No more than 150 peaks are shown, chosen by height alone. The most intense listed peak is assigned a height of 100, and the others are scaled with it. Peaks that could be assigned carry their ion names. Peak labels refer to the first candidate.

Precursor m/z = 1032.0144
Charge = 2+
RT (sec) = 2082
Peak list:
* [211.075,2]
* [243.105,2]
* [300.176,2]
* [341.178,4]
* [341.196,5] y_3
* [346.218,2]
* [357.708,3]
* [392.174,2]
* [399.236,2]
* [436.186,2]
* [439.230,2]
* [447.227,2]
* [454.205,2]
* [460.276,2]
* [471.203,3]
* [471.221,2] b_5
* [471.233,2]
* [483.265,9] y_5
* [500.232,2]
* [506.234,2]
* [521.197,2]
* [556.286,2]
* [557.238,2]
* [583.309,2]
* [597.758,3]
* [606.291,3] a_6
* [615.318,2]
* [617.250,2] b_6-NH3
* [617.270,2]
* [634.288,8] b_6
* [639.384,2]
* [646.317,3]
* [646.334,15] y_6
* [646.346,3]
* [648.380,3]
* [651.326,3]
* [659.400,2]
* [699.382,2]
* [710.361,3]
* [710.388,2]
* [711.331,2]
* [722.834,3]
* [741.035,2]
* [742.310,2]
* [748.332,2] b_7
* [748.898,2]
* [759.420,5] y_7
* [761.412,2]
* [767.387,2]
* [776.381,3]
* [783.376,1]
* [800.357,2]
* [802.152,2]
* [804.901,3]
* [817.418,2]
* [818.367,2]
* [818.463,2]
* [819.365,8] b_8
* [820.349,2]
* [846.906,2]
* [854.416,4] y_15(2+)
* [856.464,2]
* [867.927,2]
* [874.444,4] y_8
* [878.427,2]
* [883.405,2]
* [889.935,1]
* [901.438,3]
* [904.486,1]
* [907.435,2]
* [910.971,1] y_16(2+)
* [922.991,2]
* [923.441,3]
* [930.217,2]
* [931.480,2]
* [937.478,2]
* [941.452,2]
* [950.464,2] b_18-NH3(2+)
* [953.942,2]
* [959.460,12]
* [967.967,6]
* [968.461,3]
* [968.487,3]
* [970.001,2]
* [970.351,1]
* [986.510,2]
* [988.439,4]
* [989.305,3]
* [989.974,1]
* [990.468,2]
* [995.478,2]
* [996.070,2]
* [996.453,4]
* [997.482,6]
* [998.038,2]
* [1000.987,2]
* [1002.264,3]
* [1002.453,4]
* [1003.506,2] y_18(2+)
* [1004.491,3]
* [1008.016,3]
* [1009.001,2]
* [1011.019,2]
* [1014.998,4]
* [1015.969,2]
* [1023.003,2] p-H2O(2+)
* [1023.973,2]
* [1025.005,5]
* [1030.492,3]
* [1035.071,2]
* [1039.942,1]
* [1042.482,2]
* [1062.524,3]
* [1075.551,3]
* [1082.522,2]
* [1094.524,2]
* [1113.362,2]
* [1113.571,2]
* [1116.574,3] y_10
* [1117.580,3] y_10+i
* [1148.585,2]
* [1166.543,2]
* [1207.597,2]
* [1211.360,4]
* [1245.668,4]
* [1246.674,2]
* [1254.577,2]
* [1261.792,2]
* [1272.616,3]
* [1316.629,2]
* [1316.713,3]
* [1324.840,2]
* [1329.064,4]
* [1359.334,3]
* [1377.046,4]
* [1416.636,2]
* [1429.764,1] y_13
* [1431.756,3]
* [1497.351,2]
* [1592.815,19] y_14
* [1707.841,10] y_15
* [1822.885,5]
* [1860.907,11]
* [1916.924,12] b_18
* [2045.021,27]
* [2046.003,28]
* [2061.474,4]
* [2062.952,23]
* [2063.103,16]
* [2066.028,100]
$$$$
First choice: GANIDYNAKLEDIYAAHGK (prob. 0.99)
Modified residues: none; Formula: C91H139N25O30; Theoretical neutral mass: 2062.0120 Da; Error: +1.1 ppm; Intensity explained: 19%; Bonds covered: 14 of 18; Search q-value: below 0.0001; Source protein: Periplasmic beta-glucosidase (bglX, A0A3M7L6Z4); Position in protein: 465-483; Measured neutral mass: 2062.014 Da; Order not shown by the fragments: A2-N3, L10-E11, H17-G18

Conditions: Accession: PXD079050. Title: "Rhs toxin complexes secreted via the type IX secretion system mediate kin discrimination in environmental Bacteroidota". The sample was taken from Chryseobacterium nematophagum. Experimental condition: material: culture supernatant (secreted proteins); time: overnight culture; extract: TCA precipitation. Digestion was done with trypsin. Mass spectrometer: timsTOF HT.